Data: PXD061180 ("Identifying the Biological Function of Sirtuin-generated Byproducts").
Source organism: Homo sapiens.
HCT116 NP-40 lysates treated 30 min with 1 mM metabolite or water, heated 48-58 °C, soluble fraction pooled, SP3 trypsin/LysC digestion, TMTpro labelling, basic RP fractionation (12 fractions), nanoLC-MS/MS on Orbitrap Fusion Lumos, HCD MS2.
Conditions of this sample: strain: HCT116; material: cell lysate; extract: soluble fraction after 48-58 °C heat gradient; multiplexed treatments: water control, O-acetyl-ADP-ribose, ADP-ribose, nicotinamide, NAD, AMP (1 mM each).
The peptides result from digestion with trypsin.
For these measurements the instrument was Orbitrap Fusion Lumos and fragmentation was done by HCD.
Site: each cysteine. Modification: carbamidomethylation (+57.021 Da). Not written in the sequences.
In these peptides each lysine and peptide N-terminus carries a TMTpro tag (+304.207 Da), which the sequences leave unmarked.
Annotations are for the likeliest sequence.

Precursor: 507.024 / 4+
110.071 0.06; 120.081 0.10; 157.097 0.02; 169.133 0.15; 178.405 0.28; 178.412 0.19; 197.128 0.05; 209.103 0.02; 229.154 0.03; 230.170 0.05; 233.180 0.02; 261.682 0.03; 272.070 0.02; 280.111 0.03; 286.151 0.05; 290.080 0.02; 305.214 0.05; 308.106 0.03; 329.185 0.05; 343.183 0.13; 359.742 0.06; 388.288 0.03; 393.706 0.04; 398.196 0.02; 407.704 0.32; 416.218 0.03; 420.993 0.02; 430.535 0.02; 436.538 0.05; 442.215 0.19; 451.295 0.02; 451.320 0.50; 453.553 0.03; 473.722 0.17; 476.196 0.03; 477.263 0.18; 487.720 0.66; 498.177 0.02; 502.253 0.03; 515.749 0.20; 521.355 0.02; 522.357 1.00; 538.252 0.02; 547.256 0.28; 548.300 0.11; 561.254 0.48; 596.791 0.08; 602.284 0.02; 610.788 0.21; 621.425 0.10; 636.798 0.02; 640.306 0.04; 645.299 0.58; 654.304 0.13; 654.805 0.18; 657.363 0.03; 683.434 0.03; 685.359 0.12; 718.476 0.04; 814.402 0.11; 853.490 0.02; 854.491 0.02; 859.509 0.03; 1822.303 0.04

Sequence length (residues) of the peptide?
13 amino acid residues.

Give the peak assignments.
y1 = 451.320; y2 = 522.357; y2 2+ = 261.682; y3 = 621.425; y4 = 718.476; y4 2+ = 359.742; b2 = 477.263; b3 = 548.300; b4 = 685.359; b4 2+ = 343.183; b5 = 814.402; b5 2+ = 407.704; b6 2+ = 487.720; b7 2+ = 561.254; b8 2+ = 610.788; b9 2+ = 654.304; b9-H2O 2+ = 645.299; a4 = 657.363; int PV-CO = 169.133; int PV = 197.128; int AH = 209.103; int EC-H2O = 272.070; int CF-CO = 280.111; int EC = 290.080; int CF = 308.106; int AHEC = 498.177; immonium H = 110.071; immonium F = 120.081; whole tag = 305.214; b9 2+ 13C = 654.805

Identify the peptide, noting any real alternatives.
GDAHECFVSPVAK
How sure: very high, 99%

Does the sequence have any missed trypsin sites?
Zero.

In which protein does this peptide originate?
Monofunctional C1-tetrahydrofolate synthase, mitochondrial (MTHFD1L, Q6UB35), residues 193 to 205.

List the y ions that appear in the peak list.
y1, y2, y3 and y4.